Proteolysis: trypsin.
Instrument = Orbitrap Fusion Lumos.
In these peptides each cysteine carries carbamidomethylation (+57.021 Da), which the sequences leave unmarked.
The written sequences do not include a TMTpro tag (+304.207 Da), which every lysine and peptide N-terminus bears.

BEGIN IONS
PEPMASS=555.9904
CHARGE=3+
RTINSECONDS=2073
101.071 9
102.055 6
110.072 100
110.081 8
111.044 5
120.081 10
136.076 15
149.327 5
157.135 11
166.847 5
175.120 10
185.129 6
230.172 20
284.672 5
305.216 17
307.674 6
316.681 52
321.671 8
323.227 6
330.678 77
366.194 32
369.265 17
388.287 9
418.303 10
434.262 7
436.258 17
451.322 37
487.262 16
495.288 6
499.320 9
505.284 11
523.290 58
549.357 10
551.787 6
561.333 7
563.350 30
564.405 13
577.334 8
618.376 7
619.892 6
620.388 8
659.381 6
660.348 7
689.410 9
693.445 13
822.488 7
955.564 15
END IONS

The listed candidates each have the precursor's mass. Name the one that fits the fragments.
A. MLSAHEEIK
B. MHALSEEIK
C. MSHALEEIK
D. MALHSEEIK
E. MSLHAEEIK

The peptide is MSHALEEIK (C). Matching b and y ions: 7 for A, 7 for B, 11 for C, 8 for D and 8 for E.

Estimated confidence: very strong
Marked peaks: 102.055 imm. E, 110.072 imm. H, 157.135 internal AL-CO, 185.129 internal AL, 305.216 intact tag, 321.671 b3-H2O++, 330.678 b3++, 366.194 b4++, 436.258 b1+, 451.322 y1+, 487.262 b6++, 495.288 a2+, 505.284 b2-H2O+, 523.290 b2+, 551.787 b7++, 564.405 y2+, 660.348 b3+, 693.445 y3+, 822.488 y4+